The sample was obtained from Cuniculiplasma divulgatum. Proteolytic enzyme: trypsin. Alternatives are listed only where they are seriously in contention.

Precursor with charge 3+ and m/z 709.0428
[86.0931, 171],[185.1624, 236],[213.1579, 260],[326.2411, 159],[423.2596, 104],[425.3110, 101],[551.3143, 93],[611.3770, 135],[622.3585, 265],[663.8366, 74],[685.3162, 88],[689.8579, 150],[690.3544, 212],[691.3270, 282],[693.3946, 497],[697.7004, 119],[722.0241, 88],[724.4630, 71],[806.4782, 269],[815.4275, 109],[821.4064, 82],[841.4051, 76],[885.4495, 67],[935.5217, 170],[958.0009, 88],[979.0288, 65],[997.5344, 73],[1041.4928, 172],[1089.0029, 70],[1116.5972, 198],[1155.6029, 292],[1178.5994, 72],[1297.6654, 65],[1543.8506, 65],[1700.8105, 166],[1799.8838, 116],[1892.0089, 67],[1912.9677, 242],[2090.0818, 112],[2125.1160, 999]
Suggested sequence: IVLVGEIGGSNEELAAQYIK and a sodium ion in place of a proton (+21.982 Da), position not fixed by the fragments (confidence 90%)
Source protein: Succinate--CoA ligase [ADP-forming] subunit alpha (sucD, A0A1N5VFX6)
Species: Cuniculiplasma divulgatum
Ion assignments:
| m/z | ion |
|---|---|
| 185.1624 | a2 |
| 213.1579 | b2 |
| 326.2411 | b3 |
| 423.2596 | y3 |
| 425.3110 | b4 |
| 551.3143 | y4 |
| 622.3585 | y5 |
| 690.3544 | y13++ |
| 693.3946 | y6 |
| 806.4782 | y7 |
| 935.5217 | y8 |
| 1178.5994 | y10 |
| 1700.8105 | y16 |
| 1799.8838 | y17 |
| 1912.9677 | y18 |
| 2125.1160 | precursor |